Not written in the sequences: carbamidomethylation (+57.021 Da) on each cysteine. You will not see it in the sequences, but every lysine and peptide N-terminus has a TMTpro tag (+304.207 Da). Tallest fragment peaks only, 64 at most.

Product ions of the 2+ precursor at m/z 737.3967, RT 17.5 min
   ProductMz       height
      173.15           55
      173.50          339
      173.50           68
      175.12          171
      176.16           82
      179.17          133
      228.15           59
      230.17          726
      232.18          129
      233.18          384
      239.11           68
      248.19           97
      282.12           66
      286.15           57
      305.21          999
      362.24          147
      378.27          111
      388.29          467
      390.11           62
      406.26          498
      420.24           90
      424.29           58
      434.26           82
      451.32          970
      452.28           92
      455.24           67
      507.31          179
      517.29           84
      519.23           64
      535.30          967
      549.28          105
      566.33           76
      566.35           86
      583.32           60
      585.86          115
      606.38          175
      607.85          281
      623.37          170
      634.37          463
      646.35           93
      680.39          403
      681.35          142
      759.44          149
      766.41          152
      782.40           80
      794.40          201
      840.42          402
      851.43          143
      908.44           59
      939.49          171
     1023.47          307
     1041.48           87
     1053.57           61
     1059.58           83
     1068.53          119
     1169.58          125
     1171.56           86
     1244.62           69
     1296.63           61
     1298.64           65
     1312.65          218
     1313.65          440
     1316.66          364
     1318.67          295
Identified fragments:
| m/z | ion |
|---|---|
| 451.32 | y(1) +K |
| 566.35 | y(2) +D |
| 623.37 | y(3) +G |
| 680.39 | y(4) +G |
| 840.42 | y(5) +C |
| 939.49 | y(6) +V |
| 1068.53 | y(7) +E |
| 406.26 | b(1) +T |
| 535.30 | b(2) +E |
| 634.37 | b(3) +V |
| 794.40 | b(4) +C |
| 851.43 | b(5) +G |
| 908.44 | b(6) +G |
| 1023.47 | b(7) +D |
| 517.29 | b(2)-H2O |
| 378.27 | a(1) |
| 507.31 | a(2) |
| 606.38 | a(3) |
| 766.41 | a(4) |
| 390.11 | int(CGGD) |
| 305.21 | intact tag |
Proposed sequence: TEVCGGDK
Certainty: firm, 99%
PTMs: only the fixed ones | Chemical formula: C49[13C]14H106N12[15N]4O21S | Precursor mass error: -0.1 ppm | Explained intensity: 51% | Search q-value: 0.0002 | Protein match: Insulin-like growth factor 1 receptor (Igf1r, P24062) | Order not shown by the fragments: none

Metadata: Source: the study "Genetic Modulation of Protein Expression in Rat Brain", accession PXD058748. Sample source (organism): Rattus norvegicus. The peptides come from proteins digested with trypsin. MS/MS on Orbitrap Fusion, fragmentation by HCD.